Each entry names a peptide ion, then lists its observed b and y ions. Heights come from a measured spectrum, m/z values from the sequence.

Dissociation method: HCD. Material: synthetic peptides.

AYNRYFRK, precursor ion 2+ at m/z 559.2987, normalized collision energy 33
147.113 999 y1
235.108 270 b2
450.282 170 y3
486.246 849 b7++
505.252 180 b4
613.346 490 y4
668.315 240 b5
815.383 420 b6

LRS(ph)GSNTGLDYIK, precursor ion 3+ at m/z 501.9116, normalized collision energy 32
147.113 609 y1
260.197 370 y2
270.192 70 b2
291.126 30 b5++
326.189 40 y5++
348.147 60 b6++
398.671 90 b7++
423.260 320 y3
437.191 40 b3
538.287 929 y4
581.244 180 b5
651.371 490 y5
695.287 509 b6
708.393 999 y6
809.440 210 y7
853.356 40 b8
923.483 30 y8
1081.467 30 b10

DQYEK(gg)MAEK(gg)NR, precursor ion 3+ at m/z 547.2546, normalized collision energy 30
175.119 110 y1
244.093 849 b2
266.154 20 y3++
289.162 250 y2
330.675 40 y4++
366.193 130 y5++
407.156 90 b3
431.714 50 y6++
531.300 460 y3
552.783 519 y7++
617.304 230 y8++
660.342 649 y4
698.836 999 y9++
731.379 939 y5
778.337 50 b5
862.420 589 y6
909.377 30 b6
1104.558 110 y7

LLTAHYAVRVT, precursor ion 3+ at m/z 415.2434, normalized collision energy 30
110.071 350 immonium H
120.066 150 y1
227.175 120 b2
328.223 30 b3
375.235 50 y3
423.235 999 y7++
458.754 180 y8++
474.303 120 y4
509.277 420 y9++
545.341 450 y5
565.819 360 y10++
708.404 749 y6
845.463 140 y7
916.500 70 y8